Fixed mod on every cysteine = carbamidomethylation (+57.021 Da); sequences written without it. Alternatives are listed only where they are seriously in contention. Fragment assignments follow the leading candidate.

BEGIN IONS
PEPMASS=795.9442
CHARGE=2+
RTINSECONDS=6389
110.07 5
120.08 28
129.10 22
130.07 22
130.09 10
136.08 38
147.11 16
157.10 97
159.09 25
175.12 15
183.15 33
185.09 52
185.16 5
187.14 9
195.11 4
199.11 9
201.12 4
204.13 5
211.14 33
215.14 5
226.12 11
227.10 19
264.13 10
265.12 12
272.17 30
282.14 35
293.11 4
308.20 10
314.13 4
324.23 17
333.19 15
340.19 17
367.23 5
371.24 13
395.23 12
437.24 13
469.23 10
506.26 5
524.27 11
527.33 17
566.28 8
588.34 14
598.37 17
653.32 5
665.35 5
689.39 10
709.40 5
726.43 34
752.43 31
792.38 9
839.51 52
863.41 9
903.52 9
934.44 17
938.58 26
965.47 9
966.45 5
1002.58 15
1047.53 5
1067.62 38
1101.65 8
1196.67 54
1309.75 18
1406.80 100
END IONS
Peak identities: 157.10 -> a2; 175.12 -> y1; 183.15 -> internal-PI-CO; 185.09 -> b2; 195.11 -> internal-PP; 211.14 -> internal-PI; 264.13 -> b3-H2O; 272.17 -> y2; 282.14 -> b3; 308.20 -> internal-PPI; 340.19 -> internal-PIE; 367.23 -> a4; 371.24 -> y3; 395.23 -> b4; 437.24 -> internal-PPIE; 469.23 -> internal-PIEE; 506.26 -> b5-H2O; 524.27 -> b5; 527.33 -> y5; 566.28 -> internal-PPIEE; 598.37 -> y6; 653.32 -> b6; 665.35 -> internal-PPIEEV; 709.40 -> y7-NH3; 726.43 -> y7; 752.43 -> y14++; 839.51 -> y8; 938.58 -> y9; 1047.53 -> b10-NH3; 1067.62 -> y10; 1196.67 -> y11; 1309.75 -> y12; 1406.80 -> y13
Candidate sequences:
#1 SPPIEEVIQAGVVPR (very high)
PTMs: none
Molecular formula: C71H119N19O22
Monoisotopic mass: 1589.8777 Da
Error: -2.4 ppm
Bonds covered: 13 of 14
Order not fixed by the main ion series: G11-V12

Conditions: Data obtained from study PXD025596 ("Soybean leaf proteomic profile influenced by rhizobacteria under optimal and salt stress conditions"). This sample is of Glycine max origin. Conditions of this sample: material: leaf; setting: growth chamber, vermiculite; time: 28 days after planting. Digestion of the proteins employed trypsin. What were the spectra measured on? Q Exactive HF.